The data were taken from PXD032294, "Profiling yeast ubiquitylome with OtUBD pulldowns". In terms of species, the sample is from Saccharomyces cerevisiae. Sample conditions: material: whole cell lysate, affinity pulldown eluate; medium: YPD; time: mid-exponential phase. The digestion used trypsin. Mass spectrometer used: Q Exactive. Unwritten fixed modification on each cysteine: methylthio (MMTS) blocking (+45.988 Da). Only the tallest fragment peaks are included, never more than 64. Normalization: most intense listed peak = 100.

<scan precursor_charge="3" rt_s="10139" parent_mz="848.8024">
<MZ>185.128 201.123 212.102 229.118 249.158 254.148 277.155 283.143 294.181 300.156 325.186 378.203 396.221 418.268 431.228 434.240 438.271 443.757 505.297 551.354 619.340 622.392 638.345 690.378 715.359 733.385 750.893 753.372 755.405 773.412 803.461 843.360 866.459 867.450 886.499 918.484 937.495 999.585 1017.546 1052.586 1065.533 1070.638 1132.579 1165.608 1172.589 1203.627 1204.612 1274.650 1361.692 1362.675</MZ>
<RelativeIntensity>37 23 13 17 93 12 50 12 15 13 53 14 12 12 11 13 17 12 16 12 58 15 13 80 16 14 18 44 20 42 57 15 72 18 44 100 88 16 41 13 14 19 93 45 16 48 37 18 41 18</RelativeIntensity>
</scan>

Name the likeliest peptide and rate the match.
  YLTAPNIILAISAADVDLANSSALK - 99%

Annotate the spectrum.
185.13 -> LA internal, 201.12 -> y4-NH3++, 212.10 -> PN internal, 229.12 -> DL internal, 249.16 -> a2+, 277.16 -> b2+, 300.16 -> DLA internal, 325.19 -> PNI internal, 378.20 -> b3+, 396.22 -> APNI internal, 418.27 -> y4+, 431.23 -> b4-H2O+, 438.27 -> PNII internal, 505.30 -> y5+, 551.35 -> PNIIL internal, 619.34 -> y6+, 622.39 -> PNIILA internal, 690.38 -> y7+, 755.41 -> b7-H2O+, 773.41 -> b7+, 803.46 -> y8+, 886.50 -> b8+, 918.48 -> y9+, 999.59 -> b9+, 1017.55 -> y10+, 1070.64 -> b10+, 1132.58 -> y11+, 1203.63 -> y12+, 1274.65 -> y13+, 1361.69 -> y14+

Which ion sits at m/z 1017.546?
m/z 1017.546 represents y10+, namely the last 10 residues (VDLANSSALK), charge 1+.

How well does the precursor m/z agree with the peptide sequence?
The m/z should be 848.8022 in theory, so the error is +0.3 ppm.

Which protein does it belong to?
Dynamin-like GTPase MGM1, mitochondrial (MGM1, P32266), residues 344 to 368.